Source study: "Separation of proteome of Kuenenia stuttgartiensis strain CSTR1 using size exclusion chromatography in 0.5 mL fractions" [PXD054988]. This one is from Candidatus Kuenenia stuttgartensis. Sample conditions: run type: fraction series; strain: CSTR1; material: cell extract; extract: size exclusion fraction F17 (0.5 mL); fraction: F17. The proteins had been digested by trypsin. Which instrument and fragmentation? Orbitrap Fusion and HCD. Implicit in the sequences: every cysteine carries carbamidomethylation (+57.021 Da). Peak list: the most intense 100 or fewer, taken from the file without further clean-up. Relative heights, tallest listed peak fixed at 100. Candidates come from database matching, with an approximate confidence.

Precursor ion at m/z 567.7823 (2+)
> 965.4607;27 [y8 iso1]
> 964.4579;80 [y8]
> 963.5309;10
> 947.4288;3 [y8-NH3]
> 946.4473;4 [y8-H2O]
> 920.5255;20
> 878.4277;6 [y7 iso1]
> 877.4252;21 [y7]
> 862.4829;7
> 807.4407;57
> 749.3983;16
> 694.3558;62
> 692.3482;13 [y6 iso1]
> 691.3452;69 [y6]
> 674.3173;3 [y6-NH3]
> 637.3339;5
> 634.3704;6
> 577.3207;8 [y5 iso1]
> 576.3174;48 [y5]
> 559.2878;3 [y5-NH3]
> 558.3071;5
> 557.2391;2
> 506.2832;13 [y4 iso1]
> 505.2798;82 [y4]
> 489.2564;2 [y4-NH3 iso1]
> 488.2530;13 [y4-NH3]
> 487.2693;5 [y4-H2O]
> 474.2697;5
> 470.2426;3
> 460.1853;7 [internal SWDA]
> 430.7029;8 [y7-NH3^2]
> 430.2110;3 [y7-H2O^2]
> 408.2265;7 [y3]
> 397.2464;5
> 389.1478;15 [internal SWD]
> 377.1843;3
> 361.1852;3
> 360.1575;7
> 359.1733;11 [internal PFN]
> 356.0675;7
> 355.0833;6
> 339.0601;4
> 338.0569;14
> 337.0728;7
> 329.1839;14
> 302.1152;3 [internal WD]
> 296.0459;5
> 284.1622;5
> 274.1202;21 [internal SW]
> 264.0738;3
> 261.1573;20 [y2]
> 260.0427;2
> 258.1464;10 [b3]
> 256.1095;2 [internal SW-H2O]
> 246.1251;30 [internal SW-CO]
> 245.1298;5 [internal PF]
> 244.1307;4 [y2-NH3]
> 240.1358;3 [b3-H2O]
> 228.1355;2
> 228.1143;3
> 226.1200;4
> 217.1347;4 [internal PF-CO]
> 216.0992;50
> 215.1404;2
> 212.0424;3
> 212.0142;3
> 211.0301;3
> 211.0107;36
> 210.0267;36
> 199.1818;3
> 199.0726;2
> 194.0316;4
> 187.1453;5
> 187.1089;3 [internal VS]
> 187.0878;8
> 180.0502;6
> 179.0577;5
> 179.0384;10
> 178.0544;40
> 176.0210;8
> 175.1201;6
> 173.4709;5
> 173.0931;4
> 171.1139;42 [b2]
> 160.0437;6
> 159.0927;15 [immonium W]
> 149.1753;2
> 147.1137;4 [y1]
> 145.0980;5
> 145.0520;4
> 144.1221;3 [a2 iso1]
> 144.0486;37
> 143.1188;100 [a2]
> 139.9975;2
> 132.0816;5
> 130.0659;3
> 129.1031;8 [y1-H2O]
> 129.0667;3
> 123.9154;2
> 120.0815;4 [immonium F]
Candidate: AVSWDAPFNK, probability 0.99
Modified residues: none
Chemical formula: C53H75N13O15
Theoretical neutral mass: 1133.5506 Da
Matched intensity: 55%
From protein: Hydrazine synthase subunit alpha (kuste2861, Q1Q0T2)
Residues: 342-351
Neutral mass: 1133.550 Da
Peptide ends: one end was not made by the enzyme
Order not fixed by the main ion series: A1-V2